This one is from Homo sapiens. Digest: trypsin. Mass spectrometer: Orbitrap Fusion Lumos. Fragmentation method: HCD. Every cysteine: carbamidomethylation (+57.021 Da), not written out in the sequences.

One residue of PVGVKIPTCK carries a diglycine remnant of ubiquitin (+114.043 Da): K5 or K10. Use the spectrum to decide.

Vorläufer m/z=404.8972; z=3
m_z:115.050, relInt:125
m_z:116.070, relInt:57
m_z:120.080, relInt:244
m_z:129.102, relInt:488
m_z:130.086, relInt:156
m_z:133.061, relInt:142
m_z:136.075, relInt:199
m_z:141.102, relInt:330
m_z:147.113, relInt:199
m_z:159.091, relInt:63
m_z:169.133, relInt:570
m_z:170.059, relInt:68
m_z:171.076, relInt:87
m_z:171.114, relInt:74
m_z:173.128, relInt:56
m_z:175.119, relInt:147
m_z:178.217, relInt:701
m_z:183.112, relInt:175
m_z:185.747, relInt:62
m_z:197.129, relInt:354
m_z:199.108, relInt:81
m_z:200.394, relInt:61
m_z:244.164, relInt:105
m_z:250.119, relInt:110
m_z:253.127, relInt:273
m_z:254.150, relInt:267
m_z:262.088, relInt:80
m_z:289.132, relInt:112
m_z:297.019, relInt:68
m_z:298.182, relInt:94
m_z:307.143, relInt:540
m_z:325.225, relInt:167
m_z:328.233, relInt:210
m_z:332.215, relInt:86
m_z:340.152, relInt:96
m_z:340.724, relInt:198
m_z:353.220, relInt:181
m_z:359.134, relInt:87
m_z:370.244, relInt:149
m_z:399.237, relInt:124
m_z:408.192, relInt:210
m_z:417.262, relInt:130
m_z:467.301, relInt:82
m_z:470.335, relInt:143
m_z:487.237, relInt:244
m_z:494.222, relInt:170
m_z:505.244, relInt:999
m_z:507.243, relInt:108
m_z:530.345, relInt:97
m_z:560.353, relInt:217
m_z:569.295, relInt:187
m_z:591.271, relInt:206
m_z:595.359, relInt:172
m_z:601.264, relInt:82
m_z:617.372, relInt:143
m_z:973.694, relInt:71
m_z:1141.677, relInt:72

The modification lies on K5, hence PVGVK(gg)IPTCK. Checked against y4++ at 253.127, y2 at 307.143 and y4 at 505.244: K5 fits, no fit for K10.

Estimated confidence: high, 99%
Matched peaks: {"129.10": "y1-H2O", "130.09": "y1-NH3", "147.11": "y1", "169.13": "a2", "197.13": "b2", "253.13": "y4++", "254.15": "b3", "289.13": "y2-H2O", "298.18": "b5++", "307.14": "y2", "325.23": "a4", "353.22": "b4", "399.24": "internal GVK(gg)", "408.19": "y3", "487.24": "y4-H2O", "505.24": "y4", "595.36": "b5"}